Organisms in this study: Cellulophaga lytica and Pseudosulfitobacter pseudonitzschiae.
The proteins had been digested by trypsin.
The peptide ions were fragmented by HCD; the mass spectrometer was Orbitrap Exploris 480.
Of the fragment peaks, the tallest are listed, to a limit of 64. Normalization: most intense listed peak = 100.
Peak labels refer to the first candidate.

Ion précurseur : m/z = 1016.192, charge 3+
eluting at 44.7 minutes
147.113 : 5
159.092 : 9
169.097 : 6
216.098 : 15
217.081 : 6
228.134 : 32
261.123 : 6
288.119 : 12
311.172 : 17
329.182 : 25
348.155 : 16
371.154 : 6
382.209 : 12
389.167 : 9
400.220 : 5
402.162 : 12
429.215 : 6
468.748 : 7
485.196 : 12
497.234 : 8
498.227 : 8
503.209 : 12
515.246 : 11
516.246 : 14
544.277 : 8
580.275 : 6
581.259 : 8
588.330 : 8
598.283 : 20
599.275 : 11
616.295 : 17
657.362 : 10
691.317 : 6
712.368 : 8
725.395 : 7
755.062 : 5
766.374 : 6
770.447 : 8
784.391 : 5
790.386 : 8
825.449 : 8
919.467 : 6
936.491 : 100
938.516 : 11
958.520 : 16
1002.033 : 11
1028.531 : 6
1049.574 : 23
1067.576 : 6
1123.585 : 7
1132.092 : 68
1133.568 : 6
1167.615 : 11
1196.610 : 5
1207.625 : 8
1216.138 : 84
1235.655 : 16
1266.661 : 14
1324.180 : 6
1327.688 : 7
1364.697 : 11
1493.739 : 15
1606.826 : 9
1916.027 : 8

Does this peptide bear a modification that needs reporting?
Modifications to report: none.

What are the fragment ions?
y1 +K = 147.113; y5 = 588.330; y6 +H = 725.395; y8 +PN = 936.491; y8^2 = 468.748; y9 +L = 1049.574; y10 +W = 1235.655; y11 +E = 1364.697; y12 +E = 1493.739; y13 +L = 1606.826; y16 +PVL = 1916.027; y16^2 = 958.520; y17^2 +S = 1002.033; y19^2 +PY = 1132.092; y20^2 +A = 1167.615; y21^2 +P = 1216.138; y22^2 +T = 1266.661; y23^2 +D = 1324.180; b2 +IN = 228.134; b3 +T = 329.182; b4 +A = 400.220; b5 +D = 515.246; b6 +T = 616.295; b8 +PA = 784.391; y8-17 = 919.467; y19-17^2 = 1123.585; y21-17^2 = 1207.625; b3-18 = 311.172; b4-18 = 382.209; b5-18 = 497.234; b6-18 = 598.283; b8-18 = 766.374; internal PA = 169.097; internal NT = 216.098; internal DT = 217.081; internal PY = 261.123; internal TAD = 288.119; internal PYS = 348.155; internal TADT = 389.167; internal NTAD = 402.162; internal EWL = 429.215; internal PAPYS = 516.246; internal PYSPV = 544.277; internal PYSPVL = 657.362; internal PNHQDV = 691.317; imm(W) = 159.092

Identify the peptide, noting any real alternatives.
1. INTADTPAPYSPVLLEEWLPNHQDVVK (99%)